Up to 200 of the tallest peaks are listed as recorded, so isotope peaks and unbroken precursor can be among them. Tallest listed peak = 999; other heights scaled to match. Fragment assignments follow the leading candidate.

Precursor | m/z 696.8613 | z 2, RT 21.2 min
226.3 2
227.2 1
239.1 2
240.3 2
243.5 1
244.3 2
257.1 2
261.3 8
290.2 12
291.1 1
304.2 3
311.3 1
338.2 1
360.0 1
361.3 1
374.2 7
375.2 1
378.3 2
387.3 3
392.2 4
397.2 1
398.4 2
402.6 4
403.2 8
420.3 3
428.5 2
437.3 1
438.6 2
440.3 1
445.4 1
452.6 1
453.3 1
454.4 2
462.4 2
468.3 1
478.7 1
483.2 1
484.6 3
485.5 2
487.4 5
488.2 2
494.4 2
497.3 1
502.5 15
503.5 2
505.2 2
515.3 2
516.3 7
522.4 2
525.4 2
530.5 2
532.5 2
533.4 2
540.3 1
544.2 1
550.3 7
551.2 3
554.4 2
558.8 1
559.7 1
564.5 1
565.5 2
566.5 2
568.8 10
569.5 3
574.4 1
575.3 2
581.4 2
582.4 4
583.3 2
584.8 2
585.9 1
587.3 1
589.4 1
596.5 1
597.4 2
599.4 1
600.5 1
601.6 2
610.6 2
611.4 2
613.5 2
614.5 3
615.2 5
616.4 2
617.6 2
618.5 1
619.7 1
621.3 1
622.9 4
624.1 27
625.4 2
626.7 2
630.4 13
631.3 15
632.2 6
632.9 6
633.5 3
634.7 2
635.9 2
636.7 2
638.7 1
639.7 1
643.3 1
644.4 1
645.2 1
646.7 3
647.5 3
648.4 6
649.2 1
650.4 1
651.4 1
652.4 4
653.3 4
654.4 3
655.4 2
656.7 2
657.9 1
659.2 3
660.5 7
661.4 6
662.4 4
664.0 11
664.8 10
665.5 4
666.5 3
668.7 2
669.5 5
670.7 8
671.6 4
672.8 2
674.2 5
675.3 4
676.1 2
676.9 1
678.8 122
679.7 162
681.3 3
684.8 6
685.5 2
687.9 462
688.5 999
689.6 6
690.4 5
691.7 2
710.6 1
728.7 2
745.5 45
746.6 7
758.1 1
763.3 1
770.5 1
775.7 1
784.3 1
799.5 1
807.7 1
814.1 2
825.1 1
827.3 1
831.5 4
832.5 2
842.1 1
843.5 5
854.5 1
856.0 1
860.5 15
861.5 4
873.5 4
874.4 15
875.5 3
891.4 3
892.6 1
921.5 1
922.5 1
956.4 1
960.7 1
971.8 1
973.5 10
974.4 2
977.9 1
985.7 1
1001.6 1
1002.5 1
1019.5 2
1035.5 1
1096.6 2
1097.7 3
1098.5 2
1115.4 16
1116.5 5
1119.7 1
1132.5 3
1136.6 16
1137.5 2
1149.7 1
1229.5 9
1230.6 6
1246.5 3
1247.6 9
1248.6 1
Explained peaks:
- prec-H2O²⁺, 687.9
Candidate sequences:
1) QQYLDNEKINK: 0.99
Modified residues: none | Elemental formula: C60H97N17O21 | Theoretical neutral mass: 1391.7045 Da | Share of listed intensity explained: 19% | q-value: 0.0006 | Neutral mass: 1391.708 Da

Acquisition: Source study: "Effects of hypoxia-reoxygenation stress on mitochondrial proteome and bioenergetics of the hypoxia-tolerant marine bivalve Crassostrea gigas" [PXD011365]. Sample species: Magallana gigas. The sample: material: gill mitochondria. Protease for the digest: trypsin. Ions fragmented via CID. Low-resolution MS/MS; allow 0.5 m/z on fragment masses.